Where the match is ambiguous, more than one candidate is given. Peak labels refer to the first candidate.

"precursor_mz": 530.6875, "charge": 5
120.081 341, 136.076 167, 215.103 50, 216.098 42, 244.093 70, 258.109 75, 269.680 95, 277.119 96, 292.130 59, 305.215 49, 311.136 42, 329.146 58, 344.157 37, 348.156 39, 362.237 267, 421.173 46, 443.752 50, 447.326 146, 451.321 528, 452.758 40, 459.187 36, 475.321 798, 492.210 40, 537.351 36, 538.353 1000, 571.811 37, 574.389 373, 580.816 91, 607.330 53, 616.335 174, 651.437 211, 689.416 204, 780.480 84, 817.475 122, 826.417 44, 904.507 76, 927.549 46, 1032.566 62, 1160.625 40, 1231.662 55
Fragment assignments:
120.081,imm. F
136.076,imm. Y
215.103,int. VD
216.098,int. QS
244.093,int. DQ
258.109,int. QE
269.680,y2^2
277.119,int. FE
292.130,int. YQ
305.215,whole tag
311.136,int. QEA-H2O
329.146,int. QEA
344.157,int. QSQ
348.156,int. EAF
362.237,b1
421.173,int. YQE
447.326,a2
451.321,y1
459.187,int. DQSQ
475.321,b2
492.210,int. AYQE
538.353,y2
574.389,b3
651.437,y3
689.416,b4
780.480,y4
817.475,b5
904.507,b6
927.549,y5
1032.566,b7
1160.625,b8
1231.662,b9
Peptide call: [TMTpro]-GIVDQSQQAYQEAFEISK[TMTpro]
Estimated probability: 99%
Error: +2.6 ppm; Share of listed intensity explained: 91%; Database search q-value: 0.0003; Precursor neutral mass: 2648.401 Da; Residues the ladder does not order: Y10-A13

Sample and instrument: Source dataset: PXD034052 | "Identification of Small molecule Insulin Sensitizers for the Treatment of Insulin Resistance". Sample organism: Mus musculus. Sample conditions: multiplex: pooled TMTpro-16plex channels of mixed experimental conditions. Digested with trypsin. Instrument = Orbitrap Eclipse; fragmentation = HCD.